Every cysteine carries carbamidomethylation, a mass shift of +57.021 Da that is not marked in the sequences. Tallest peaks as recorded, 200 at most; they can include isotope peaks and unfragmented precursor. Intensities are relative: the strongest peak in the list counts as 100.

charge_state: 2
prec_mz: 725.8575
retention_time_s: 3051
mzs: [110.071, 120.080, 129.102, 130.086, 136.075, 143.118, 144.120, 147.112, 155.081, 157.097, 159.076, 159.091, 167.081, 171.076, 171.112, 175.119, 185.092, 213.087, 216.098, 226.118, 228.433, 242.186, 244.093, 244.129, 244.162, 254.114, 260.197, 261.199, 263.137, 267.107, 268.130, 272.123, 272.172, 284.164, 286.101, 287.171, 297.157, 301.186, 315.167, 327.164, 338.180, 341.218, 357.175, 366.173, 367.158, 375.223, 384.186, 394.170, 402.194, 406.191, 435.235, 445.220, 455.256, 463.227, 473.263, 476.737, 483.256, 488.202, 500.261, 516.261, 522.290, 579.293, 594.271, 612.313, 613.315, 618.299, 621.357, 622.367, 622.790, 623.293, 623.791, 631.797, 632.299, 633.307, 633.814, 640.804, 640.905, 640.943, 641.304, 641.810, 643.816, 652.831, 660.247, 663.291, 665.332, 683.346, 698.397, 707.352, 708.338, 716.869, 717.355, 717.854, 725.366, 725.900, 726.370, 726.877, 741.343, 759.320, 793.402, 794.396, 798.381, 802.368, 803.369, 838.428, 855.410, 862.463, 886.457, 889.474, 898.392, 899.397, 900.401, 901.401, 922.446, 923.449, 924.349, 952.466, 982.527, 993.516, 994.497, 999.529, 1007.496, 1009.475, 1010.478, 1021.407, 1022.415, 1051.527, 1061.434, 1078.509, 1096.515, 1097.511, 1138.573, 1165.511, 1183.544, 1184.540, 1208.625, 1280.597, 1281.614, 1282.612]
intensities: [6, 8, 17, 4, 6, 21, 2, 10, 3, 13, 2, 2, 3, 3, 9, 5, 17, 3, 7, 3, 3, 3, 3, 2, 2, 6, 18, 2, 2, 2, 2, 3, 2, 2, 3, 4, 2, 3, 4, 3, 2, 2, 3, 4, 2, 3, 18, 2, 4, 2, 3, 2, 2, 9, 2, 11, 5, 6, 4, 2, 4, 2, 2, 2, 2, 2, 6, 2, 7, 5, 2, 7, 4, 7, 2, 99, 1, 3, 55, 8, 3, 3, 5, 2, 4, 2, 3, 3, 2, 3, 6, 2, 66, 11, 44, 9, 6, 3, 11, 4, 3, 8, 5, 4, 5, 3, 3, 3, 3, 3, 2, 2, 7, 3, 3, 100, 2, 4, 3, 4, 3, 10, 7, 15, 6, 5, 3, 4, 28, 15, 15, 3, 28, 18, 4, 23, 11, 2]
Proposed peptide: AVPSSSEGDVFDLK 99%
Modified residues: none
Mass error: +1.2 ppm
Share of listed intensity explained: 41%
Backbone bonds with an ion: 11 of 13
From protein: Vacuolar protein sorting 13 homolog C (Vps13c, A0A8I5ZMR7)
Residues: 1561-1574
Neutral mass: 1449.700 Da
Residues the ladder does not order: A1-V2, G8-D9
Labelled peaks:
120.080: imm(F)
129.102: y1-H2O
130.086: y1-NH3
143.118: a2
144.120: a2 isotope
147.112: y1
171.112: b2
242.186: y2-H2O
254.114: PSS-H2O internal
260.197: y2
261.199: y2 isotope
272.123: PSS internal
375.223: y3
522.290: y4
621.357: y5
631.797: y12-H2O 2+
632.299: y12-H2O 2+ isotope
640.804: y12 2+
641.304: y12 2+ isotope
641.810: y12 2+ 2nd isotope
793.402: y7
922.446: y8
923.449: y8 isotope
1009.475: y9
1010.478: y9 isotope
1078.509: y10-H2O
1096.515: y10
1097.511: y10 isotope
1183.544: y11
1184.540: y11 isotope
1280.597: y12

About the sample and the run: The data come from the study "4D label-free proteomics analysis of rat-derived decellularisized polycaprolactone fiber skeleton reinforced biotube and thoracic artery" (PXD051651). The sample comes from Rattus norvegicus. Conditions of this sample: material: decellularized polycaprolactone fiber reinforced biotube. The protease here was trypsin. Acquisition: HCD on Orbitrap Fusion.